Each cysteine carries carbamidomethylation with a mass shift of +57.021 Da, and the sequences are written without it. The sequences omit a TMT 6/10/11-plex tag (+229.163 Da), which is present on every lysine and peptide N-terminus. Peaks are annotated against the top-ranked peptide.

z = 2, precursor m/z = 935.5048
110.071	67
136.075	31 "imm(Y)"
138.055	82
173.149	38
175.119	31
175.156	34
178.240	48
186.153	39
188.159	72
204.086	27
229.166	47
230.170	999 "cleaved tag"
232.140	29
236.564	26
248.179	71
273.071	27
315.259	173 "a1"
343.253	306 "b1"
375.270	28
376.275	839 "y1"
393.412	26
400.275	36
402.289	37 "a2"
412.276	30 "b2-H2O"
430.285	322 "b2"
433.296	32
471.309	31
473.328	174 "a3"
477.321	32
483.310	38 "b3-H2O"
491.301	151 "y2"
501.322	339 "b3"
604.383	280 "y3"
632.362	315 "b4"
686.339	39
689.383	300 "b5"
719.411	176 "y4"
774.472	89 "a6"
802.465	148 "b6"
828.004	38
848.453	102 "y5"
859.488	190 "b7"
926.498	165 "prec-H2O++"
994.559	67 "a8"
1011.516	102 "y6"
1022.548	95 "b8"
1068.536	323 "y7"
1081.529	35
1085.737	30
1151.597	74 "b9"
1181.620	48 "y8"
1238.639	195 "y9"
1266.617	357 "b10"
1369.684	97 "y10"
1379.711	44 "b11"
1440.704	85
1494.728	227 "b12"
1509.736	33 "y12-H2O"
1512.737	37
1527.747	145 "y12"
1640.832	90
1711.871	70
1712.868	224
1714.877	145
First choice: LSAMGLGYEDIDK, probability 99%
PTMs: only the fixed ones; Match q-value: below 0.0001; Protein: Succinyl-CoA:glutarate-CoA transferase (SUGCT, A0ABI7XEL0); Position in protein: 138-150; Taxon: Felis catus; Precursor neutral mass: 1868.995 Da; Order not shown by the fragments: none

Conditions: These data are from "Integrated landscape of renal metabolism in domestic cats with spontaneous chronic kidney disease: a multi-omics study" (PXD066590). Organism of origin: Felis catus. Sample details: material: kidney cortex. Cleavage enzyme: trypsin. Measured on Orbitrap Fusion Lumos.